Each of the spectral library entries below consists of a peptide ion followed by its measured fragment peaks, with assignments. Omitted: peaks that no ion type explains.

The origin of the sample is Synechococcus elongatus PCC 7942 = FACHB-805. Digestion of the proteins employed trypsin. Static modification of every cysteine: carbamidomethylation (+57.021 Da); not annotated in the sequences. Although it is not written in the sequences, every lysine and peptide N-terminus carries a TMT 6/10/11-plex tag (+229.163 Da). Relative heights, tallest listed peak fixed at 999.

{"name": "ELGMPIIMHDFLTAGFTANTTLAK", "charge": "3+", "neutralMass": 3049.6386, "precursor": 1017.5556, "mass": [110.072, 120.081, 230.171, 253.093, 269.107, 359.213, 376.276, 384.134, 400.162, 447.313, 472.297, 529.319, 560.398, 632.364, 660.359, 661.445, 683.857, 757.390, 762.492, 813.933, 842.502, 855.452, 870.496, 876.536, 947.574, 983.580, 1048.623, 1114.621, 1252.711, 1323.749, 1424.797], "h": [844, 141, 655, 381, 167, 195, 608, 280, 122, 393, 115, 276, 236, 147, 915, 219, 999, 304, 164, 128, 148, 178, 788, 197, 168, 653, 181, 471, 227, 149, 158], "assignment": ["immonium H", "immonium F", "cleaved tag", "internal HD", "internal MH", "b1", "y1", "internal MHD", "internal HDF", "y2", "b2", "b3", "y3", "a4", "b4", "y4", "b10²⁺", "b11²⁺", "y5", "b12²⁺", "a6", "b13-H2O²⁺", "b6", "y6", "y7", "b7", "y8", "b8", "y10", "y11", "y12"]}
Certainty: 0.99

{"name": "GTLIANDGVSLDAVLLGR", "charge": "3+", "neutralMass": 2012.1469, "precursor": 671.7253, "mass": [173.129, 175.119, 201.124, 215.114, 230.077, 230.170, 232.141, 286.140, 301.114, 316.150, 345.225, 388.239, 458.308, 473.329, 501.324, 557.378, 586.413, 614.408, 628.414, 685.445, 743.441, 799.488, 856.525, 914.515, 943.557, 971.536], "h": [216, 278, 140, 105, 152, 429, 175, 122, 137, 175, 156, 245, 246, 174, 988, 177, 168, 999, 514, 451, 474, 152, 193, 205, 782, 424], "assignment": ["internal SL-CO", "y1", "internal SL", "y2-NH3", "internal ND", "cleaved tag", "y2", "internal DAV", "internal AND", "internal SLD", "y3", "b2", "y4", "a3", "b3", "y5", "a4", "b4", "y6", "b5", "y7", "b6", "y8", "b7", "y9", "b8"]}
Certainty: 0.99